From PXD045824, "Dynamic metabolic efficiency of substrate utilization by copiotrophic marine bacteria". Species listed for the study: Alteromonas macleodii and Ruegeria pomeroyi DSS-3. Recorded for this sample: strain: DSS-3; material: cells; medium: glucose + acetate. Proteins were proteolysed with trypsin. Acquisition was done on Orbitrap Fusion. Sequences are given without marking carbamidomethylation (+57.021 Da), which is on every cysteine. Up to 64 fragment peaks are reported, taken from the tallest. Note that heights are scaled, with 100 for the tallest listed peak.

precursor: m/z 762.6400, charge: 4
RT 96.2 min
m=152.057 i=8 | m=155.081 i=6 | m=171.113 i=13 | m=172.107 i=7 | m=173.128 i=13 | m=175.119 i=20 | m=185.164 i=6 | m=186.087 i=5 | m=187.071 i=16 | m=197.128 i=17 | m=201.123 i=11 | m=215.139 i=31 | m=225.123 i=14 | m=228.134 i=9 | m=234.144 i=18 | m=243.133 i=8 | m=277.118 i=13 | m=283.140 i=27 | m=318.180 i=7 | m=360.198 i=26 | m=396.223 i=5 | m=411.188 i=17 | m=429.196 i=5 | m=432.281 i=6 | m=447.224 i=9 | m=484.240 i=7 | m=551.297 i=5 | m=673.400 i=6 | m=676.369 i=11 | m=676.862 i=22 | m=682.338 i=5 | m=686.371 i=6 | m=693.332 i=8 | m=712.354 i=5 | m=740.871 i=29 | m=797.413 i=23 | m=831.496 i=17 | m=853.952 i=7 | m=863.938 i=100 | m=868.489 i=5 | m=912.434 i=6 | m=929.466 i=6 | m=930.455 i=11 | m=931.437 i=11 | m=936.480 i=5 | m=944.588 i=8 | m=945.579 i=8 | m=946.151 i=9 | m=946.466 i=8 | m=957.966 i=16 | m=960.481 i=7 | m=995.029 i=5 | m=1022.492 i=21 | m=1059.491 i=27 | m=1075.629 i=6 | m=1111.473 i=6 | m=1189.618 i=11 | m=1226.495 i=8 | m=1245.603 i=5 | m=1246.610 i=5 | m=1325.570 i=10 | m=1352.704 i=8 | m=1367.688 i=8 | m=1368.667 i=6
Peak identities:
- 175.12: y1
- 673.40: y6
- 1189.62: y11
- 1352.70: y12
- 712.35: y13++
- 740.87: y14++
- 797.41: y15++
- 853.95: y16++
- 995.03: y19++
- 551.30: b6
- 682.34: b7
- 930.46: b9
- 1059.49: b10
- 912.43: b9-H2O
- 283.14: int. PGQ
- 396.22: int. PGQI
Peptide call: VSGVHAMTFEPGQILGAYGDTDKAAEVKR
How sure: 90%
Chemical formula: C133H211N37O43S
Calculated mass: 3046.5182 Da
Intensity explained: 25%
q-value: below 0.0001
Source protein: Hydantoin racemase (SPO1461, Q5LTF3)
Residues: 149-177
Species: Ruegeria pomeroyi
Order taken from the database: V1-A6, T8-F9, P11-Q13, G19-K23, A24-K28
Likely also present: AVFEMLGVKDVVSK (2+, m/z 761.42): b2 171.11, y2 234.14, b3 318.18, y4 432.28, b4 447.22, y8 831.50